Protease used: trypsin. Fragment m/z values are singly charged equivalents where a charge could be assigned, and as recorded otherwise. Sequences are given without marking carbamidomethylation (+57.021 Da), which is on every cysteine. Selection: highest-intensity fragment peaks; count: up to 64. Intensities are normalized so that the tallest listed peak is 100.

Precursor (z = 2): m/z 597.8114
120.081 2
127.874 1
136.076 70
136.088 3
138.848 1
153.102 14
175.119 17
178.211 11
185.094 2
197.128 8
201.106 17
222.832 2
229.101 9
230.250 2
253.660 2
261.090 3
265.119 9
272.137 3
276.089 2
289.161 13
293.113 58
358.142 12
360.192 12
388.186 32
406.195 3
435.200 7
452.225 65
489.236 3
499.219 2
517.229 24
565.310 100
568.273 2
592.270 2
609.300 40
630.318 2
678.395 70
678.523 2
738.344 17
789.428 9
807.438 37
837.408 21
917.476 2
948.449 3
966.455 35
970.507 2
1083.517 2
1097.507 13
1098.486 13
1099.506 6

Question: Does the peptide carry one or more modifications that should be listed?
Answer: Yes. Modification entry: cyclisation to pyroglutamate on the N-terminus.

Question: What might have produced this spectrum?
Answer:
* (pyro)-QLYEIIYNR (confident, 99%)

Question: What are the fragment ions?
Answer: 175.119 y1+; 289.161 y2+; 452.225 y3+; 565.310 y4+; 678.395 y5+; 807.438 y6+; 970.507 y7+; 388.186 b3+; 517.229 b4+; 630.318 b5+; 272.137 y2-NH3+; 435.200 y3-NH3+; 789.428 y6-H2O+; 499.219 b4-H2O+; 197.128 a2+; 360.192 a3+; 489.236 a4+; 265.119 int. YE-CO; 293.113 int. YE; 406.195 int. LYE; 136.076 imm(Y)

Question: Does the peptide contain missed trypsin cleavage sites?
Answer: The peptide contains none.

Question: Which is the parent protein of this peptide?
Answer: Autophagy-related protein 2 (SFRICE_002987, A0A2H1W423, Spodoptera frugiperda), residues 952 to 960; number of other genes with the same peptide: 3.